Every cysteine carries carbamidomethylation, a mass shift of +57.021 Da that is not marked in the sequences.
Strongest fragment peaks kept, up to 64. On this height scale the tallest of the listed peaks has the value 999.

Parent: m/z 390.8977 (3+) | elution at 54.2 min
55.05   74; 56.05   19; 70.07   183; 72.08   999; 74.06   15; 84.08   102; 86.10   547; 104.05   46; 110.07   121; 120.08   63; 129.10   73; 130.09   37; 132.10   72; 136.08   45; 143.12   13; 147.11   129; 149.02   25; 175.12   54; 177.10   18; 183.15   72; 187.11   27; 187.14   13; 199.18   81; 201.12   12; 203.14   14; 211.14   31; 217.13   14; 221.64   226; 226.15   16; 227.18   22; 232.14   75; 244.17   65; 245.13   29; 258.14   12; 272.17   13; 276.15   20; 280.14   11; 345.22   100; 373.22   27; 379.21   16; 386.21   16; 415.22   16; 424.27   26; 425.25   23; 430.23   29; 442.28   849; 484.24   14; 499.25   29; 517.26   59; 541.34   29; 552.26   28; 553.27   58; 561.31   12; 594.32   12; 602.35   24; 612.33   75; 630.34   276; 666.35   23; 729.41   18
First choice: KSVDSLVPIGR
Conf.: 99%
Other candidates: none
Monoisotopic mass: 1169.6768 Da
Mass error: -4.7 ppm
Bond coverage: 7 of 10
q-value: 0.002
Protein match: ATP synthase subunit alpha (CNAG_05750, J9VP88)
Position in protein: 182-192
Organism: Cryptococcus neoformans
Specificity: one end was not made by the enzyme
Stretches of unproven order: K1-D4
Assignments: 175.12 is y1, 232.14 is y2, 345.22 is y3, 442.28 is y4, 221.64 is y4^2, 541.34 is y5, 430.23 is b4, 517.26 is b5, 630.34 is b6, 729.41 is b7, 424.27 is y4-H2O, 425.25 is y4-NH3, 499.25 is b5-H2O, 612.33 is b6-H2O, 602.35 is a6, 183.15 is int. PI-CO, 187.11 is int. SV, 201.12 is int. SL, 211.14 is int. PI, 415.22 is int. VDSL, 70.07 is immonium P, 72.08 is immonium V, 84.08 is immonium K-NH3, 86.10 is immonium L/I

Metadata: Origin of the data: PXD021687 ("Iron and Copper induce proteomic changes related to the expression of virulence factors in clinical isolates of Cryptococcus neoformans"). Organism of origin: Cryptococcus neoformans VNI. Cells were broken by bead beating in lysis buffer and the cytoplasmic extract was cleaned on a concentrator gel. Proteins were reduced, alkylated and digested in-gel with trypsin. Label-free nanoLC-MS/MS was run on an EASY-nLC1000 with a Q Exactive HF. Sample conditions: strain: clinical isolate 2807 (VNI); material: cytoplasmic protein extract of yeast cells; medium: minimal medium. Digestion of the proteins employed trypsin. MS instrument: Q Exactive HF.